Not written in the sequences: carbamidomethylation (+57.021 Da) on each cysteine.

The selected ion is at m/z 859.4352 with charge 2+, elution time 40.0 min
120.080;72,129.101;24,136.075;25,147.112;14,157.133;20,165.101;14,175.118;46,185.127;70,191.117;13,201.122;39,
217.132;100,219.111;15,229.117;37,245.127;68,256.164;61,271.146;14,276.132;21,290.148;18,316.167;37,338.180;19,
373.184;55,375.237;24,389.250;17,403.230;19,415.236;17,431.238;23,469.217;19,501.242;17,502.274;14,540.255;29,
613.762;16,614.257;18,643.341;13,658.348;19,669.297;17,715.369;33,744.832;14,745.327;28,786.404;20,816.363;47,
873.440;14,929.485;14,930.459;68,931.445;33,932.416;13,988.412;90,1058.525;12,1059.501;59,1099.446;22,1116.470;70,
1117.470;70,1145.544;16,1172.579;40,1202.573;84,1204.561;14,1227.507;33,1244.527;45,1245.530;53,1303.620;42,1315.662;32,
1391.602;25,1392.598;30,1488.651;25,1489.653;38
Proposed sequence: LAMVMLEGSAGPGDTIR (prob. 99%)
Theoretical neutral mass: 1716.8539 Da; Precursor error: +1.1 ppm; Explained intensity: 24%; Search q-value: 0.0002; Precursor neutral mass: 1716.856 Da; Order not shown by the fragments: L1-A2, P12-D14, T15-I16
Assigned peaks:
m/z 175.118: y1
m/z 389.250: y3
m/z 658.348: y6
m/z 715.369: y7
m/z 786.404: y8
m/z 873.440: y9
m/z 930.459: y10
m/z 1059.501: y11
m/z 1172.579: y12
m/z 1303.620: y13
m/z 185.127: b2
m/z 316.167: b3
m/z 415.236: b4
m/z 157.133: a2
Probably mixed in: VEPFQQGDFEAMYR/2 at m/z 858.88, with b2 229.117, y2 338.180, y3 469.217, y4 540.255, y5 669.297, y6 816.363, y8 988.412, y9 1116.470, y10 1244.527, y11 1391.602, y12 1488.651

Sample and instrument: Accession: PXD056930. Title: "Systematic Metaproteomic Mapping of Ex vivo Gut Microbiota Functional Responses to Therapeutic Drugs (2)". Experimental condition: organism: human gut metagenome; material: feces (ex vivo cultured gut microbiota). The peptides come from proteins digested with trypsin. Which instrument and fragmentation? Orbitrap Exploris 480 and HCD.